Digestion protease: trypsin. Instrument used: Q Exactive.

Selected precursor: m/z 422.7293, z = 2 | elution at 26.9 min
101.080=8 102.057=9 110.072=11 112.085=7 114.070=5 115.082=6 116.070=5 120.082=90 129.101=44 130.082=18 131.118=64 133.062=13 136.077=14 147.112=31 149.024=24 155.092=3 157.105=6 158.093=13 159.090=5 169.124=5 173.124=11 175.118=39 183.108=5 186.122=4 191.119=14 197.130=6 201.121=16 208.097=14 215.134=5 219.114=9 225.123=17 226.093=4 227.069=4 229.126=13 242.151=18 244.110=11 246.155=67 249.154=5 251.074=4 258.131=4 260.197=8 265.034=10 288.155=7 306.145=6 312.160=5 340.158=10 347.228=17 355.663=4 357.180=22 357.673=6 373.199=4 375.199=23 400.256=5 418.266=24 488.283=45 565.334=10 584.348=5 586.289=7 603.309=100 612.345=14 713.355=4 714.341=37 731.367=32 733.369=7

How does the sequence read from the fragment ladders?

Precursor m/z = 422.7293, charge = 2+, neutral mass = 843.444 Da.

Reading from the C-terminal end, the y series starts at water plus a proton (19.018):
y1 175.118: +156.100 = R
y2 246.155: +71.037 = A
y3 375.199: +129.044 = E
y4 488.283: +113.084 = L/I
y5 603.309: +115.026 = D
y6 731.367: +128.058 = Q
From the last y ion up to MH+: 113.08 = L/I

Starting from a proton (1.007), the b series reads from the N-terminus:
b2 242.151: +241.144 = a mass that would fit L/I + Q
b3 357.180: +115.029 = D

The peptide LQDIEAR is the match, with a theoretical mass of 843.445 Da. The ladders do not distinguish L from I.

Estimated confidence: almost certain
Peaks accounted for: 175.12 y1 | 246.16 y2 | 375.20 y3 | 488.28 y4 | 603.31 y5 | 731.37 y6 | 242.15 b2 | 357.18 b3 | 158.09 y1-NH3 | 229.13 y2-NH3 | 586.29 y5-NH3 | 713.36 y6-H2O | 714.34 y6-NH3 | 357.67 y6-NH3++ | 225.12 b2-NH3 | 112.09 Imm-R-NH3